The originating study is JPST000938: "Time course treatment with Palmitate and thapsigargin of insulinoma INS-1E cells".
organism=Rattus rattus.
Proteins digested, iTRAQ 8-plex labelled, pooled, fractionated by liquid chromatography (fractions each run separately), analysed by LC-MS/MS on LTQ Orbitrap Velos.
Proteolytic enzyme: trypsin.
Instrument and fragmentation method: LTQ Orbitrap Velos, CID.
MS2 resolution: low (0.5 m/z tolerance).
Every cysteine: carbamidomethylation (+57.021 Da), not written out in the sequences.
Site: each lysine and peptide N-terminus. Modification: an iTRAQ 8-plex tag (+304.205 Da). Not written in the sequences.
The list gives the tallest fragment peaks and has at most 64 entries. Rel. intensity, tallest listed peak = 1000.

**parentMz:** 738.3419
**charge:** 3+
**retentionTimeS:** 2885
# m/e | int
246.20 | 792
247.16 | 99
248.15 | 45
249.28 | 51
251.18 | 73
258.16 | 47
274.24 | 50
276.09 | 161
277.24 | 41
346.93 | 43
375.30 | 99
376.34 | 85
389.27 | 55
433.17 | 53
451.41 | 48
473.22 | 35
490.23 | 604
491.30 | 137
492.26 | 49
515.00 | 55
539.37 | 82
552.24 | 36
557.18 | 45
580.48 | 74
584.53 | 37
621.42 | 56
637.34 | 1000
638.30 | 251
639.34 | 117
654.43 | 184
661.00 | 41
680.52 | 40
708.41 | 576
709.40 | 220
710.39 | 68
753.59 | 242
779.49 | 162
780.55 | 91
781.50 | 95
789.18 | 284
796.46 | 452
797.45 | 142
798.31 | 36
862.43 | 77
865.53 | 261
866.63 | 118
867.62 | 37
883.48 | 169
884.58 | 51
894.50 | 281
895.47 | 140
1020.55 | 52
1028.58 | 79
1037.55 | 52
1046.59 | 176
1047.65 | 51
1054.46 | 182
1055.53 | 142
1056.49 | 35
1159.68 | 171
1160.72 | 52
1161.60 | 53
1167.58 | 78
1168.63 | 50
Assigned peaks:
mz,ion
246.20,y2 +AR
375.30,y3 +E
490.23,y4 +D
637.34,y5 +F
708.41,y6 +A
779.49,y7 +A
894.50,y8 +D
1054.46,y9 +C
1167.58,y10 +L
584.53,y10^2+
539.37,b2 +AY
654.43,b3 +D
796.46,b5 +AA
883.48,b6 +S
1046.59,b7 +Y
1159.68,b8 +L
580.48,b8^2+
753.59,b11^2+ +CDA
789.18,b12^2+ +A
862.43,b13^2+ +F
473.22,y4-NH3
865.53,b6-H2O
1028.58,b7-H2O
491.30,y4 isotope
638.30,y5 isotope
797.45,b5 isotope
866.63,b6-H2O isotope
884.58,b6 isotope
895.47,y8 isotope
1047.65,b7 isotope
1055.53,y9 isotope
1160.72,b8 isotope
1168.63,y10 isotope
Proposed peptides:
#1 AYDAASYLCDAAFDEAR (high, 99%)
Modified residues: only the fixed ones
Elemental formula: C89[13C]7H141N24[15N]O33S
Share of listed intensity explained: 78%
Backbone bonds with an ion: 13 of 16
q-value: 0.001
From protein: Solute carrier family 25 member 3 (Tmpo, A0A8I6AFR4)
Position in protein: 619-635
Order not fixed by the main ion series: A1-Y2, A16-R17